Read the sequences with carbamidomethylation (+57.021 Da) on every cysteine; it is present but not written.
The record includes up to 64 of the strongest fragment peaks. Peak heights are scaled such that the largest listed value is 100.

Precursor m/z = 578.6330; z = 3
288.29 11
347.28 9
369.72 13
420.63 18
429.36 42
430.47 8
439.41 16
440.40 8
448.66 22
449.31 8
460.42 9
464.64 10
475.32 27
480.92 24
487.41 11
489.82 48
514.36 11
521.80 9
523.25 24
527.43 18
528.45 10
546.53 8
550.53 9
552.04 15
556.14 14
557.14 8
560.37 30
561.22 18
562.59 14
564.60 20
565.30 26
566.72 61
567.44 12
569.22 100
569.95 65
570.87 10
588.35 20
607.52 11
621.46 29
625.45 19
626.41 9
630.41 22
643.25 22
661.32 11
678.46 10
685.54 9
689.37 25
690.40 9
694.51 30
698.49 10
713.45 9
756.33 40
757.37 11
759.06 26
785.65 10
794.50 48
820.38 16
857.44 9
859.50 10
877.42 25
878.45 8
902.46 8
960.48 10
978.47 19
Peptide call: RVANDSITGMTLQEAK (99%)
Modified residues: none; Calculated monoisotopic mass: 1732.8778 Da; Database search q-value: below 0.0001; Measured neutral mass: 1732.877 Da; Order not fixed by the main ion series: R1-S6
Ion assignments: y3 at 347.28 | b8²⁺ at 429.36 | y8²⁺ at 439.41 | y4 at 475.32 | y9²⁺ at 489.82 | b10²⁺ at 523.25 | y10²⁺ at 546.53 | y5 at 588.35 | b12²⁺ at 630.41 | b6 at 643.25 | y6 at 689.37 | y6 isotope at 690.40 | b13²⁺ at 694.51 | b7 at 756.33 | b7 isotope at 757.37 | b14²⁺ at 759.06 | b15²⁺ at 794.50 | y7 at 820.38 | b8 at 857.44 | y8 at 877.42 | y8 isotope at 878.45 | y9 at 978.47

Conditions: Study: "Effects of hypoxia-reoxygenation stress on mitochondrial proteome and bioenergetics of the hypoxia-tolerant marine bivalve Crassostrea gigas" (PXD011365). The sample comes from Magallana gigas. Proteolysis: trypsin. Fragment tolerance: 0.5 m/z.